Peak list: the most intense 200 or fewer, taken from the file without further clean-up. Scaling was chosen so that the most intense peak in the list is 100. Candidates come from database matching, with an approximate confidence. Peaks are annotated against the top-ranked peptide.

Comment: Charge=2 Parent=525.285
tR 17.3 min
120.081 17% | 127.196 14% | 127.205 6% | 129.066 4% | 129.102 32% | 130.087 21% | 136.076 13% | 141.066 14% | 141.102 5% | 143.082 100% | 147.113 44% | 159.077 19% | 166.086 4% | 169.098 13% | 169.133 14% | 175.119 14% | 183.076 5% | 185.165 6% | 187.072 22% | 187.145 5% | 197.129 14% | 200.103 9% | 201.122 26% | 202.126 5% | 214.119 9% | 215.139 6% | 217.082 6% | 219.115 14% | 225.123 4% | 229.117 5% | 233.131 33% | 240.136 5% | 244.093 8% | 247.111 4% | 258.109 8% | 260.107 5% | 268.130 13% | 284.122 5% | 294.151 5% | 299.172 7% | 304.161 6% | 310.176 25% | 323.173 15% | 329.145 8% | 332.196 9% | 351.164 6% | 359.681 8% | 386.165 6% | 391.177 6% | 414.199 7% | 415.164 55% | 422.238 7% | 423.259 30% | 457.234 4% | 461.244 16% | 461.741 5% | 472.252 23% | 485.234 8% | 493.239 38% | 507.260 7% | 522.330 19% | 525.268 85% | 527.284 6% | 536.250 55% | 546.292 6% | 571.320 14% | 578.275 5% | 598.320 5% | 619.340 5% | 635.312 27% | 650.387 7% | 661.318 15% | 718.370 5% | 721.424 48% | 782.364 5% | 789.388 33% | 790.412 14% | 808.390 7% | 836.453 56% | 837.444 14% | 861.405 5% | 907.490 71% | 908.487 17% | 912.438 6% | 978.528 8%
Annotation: 147.113 y1 +K | 310.176 y2 +Y | 423.259 y3 +L | 522.330 y4 +V | 650.387 y5 +Q | 721.424 y6 +A | 836.453 y7 +D | 907.490 y8 +A | 978.528 y9 +A | 143.082 b2 +AA | 214.119 b3 +A | 329.145 b4 +D | 129.102 y1-H2O | 130.087 y1-NH3 | 258.109 internal AAD | 299.172 internal AQV | 386.165 internal ADAQ | 414.199 internal DAQV | 136.076 immonium Y | 908.487 y8 13C
Best candidate: AAADAQVLYK (0.99)
Modifications: none
Taxon: Stylophora pistillata
Neutral mass: 1048.555 Da

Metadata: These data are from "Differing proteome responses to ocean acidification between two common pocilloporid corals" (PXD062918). Origin (species): Stylophora pistillata. Recorded for this sample: material: whole body tissue; treatment: seawater pCO2 ~480 ppm (control); time: 62 days; medium: seawater at 28 C; method: Q Exactive HF, label-free. The proteins were cleaved with trypsin. Peptides were fragmented with HCD.